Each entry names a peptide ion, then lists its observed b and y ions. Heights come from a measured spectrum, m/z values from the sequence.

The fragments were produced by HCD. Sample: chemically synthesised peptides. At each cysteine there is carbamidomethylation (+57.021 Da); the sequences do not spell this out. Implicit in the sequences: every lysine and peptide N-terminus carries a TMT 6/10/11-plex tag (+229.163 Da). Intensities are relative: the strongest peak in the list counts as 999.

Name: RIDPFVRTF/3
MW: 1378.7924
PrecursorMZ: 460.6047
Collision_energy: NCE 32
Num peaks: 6
193.639 20 b1²⁺
307.695 999 b3²⁺
429.755 20 b5²⁺
522.303 30 y4
669.372 20 y5
766.425 450 y6

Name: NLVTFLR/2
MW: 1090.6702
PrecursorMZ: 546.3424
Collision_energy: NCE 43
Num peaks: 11
175.119 999 y1
288.203 90 y2
344.213 470 b1
435.271 70 y3
457.297 619 b2
536.319 100 y4
556.366 480 b3
635.388 120 y5
657.413 559 b4
748.472 100 y6
804.482 140 b5

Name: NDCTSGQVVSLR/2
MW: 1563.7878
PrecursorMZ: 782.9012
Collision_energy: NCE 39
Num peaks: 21
175.119 999 y1
288.203 143 y2
344.213 428 b1
375.235 190 y3
459.240 904 b2
474.303 95 y4
573.372 95 y5
619.271 238 b3
720.318 285 b4
758.452 95 y7
807.350 285 b5
845.484 190 y8
864.372 285 b6
946.532 190 y9
992.430 904 b7
1091.499 380 b8
1106.562 761 y10
1190.567 190 b9
1221.589 238 y11
1277.599 143 b10
1390.683 190 b11

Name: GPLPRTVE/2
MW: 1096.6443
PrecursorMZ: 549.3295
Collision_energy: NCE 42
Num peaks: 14
148.060 110 y1
247.129 70 y2
287.192 260 b1
348.177 10 y3
375.745 330 b5²⁺
384.244 90 b2
426.269 120 b6²⁺
475.803 70 b7²⁺
497.328 999 b3
504.278 10 y4
594.381 40 b4
601.330 180 y5
714.414 30 y6
811.467 180 y7